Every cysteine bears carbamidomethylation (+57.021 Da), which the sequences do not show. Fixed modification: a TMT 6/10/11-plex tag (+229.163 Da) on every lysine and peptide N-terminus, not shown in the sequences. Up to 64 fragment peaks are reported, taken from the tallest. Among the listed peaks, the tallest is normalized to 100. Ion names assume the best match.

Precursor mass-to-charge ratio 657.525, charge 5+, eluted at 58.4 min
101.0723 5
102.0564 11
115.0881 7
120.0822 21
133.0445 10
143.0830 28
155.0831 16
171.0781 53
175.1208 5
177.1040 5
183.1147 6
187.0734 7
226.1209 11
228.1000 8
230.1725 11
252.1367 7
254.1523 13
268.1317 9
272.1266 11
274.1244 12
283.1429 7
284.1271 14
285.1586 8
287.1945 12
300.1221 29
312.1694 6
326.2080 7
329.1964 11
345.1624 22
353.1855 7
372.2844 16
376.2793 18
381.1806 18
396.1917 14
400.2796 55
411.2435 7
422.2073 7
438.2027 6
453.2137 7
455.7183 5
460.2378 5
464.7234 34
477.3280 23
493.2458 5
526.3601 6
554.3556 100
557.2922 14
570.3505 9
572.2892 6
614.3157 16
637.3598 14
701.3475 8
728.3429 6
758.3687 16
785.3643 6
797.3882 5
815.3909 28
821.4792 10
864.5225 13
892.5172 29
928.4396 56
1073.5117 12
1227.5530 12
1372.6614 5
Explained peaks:
* 554.3556 = b4
* 928.4396 = y10
* 400.2796 = b2
* 171.0781 = internal-P[Oxidation]G
* 464.7234 = y10(2+)
* 300.1221 = internal-GEP[Oxidation]
* 892.5172 = b8
* 143.0830 = internal-P[Oxidation]G-CO
* 815.3909 = y9
* 120.0822 = F immonium
* 381.1806 = internal-PPGE
* 155.0831 = internal-PG
* 614.3157 = y6
* 758.3687 = y8
* 372.2844 = a2
* 284.1271 = internal-PGE
* 557.2922 = y5
* 396.1917 = internal-P[Oxidation]GPQ
* 864.5225 = a8
* 287.1945 = b1
* 1227.5530 = y13
* 230.1725 = intact tag
* 226.1209 = internal-PQ
* 329.1964 = y3
* 102.0564 = E immonium
* 821.4792 = b7
* 268.1317 = internal-GPP[Oxidation]
* 701.3475 = y7
* 228.1000 = internal-P[Oxidation]GG
* 422.2073 = internal-PGPP[Oxidation]G
* 453.2137 = internal-P[Oxidation]GPQG
* 187.0734 = internal-GE
* 252.1367 = internal-PGP
* 283.1429 = internal-GPQ
* 312.1694 = y3-NH3
* 526.3601 = a4
* 493.2458 = internal-PGPP[Oxidation]GA
* 455.7183 = y10-H2O(2+)
* 460.2378 = y4
* 101.0723 = Q immonium
* 175.1208 = y1
Proposed sequence: GLPGPP[Oxidation]GAP[Oxidation]GPQGFQGPPGEP[Oxidation]GEP[Oxidation]GGSGPMGPR (very low, 20%) / GLPGPP[Oxidation]GAPGPQGFQGPP[Oxidation]GEP[Oxidation]GEP[Oxidation]GGSGPMGPR (very low, 15%)

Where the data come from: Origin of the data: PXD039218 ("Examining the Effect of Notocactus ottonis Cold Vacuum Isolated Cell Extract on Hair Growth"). Recorded for this sample: organism: Mus musculus; material: skin; treatment: vehicle (propylene glycol, ethanol, water); time: 1 week; fraction: 4. Protease for the digest: trypsin. Acquired on Q Exactive with HCD.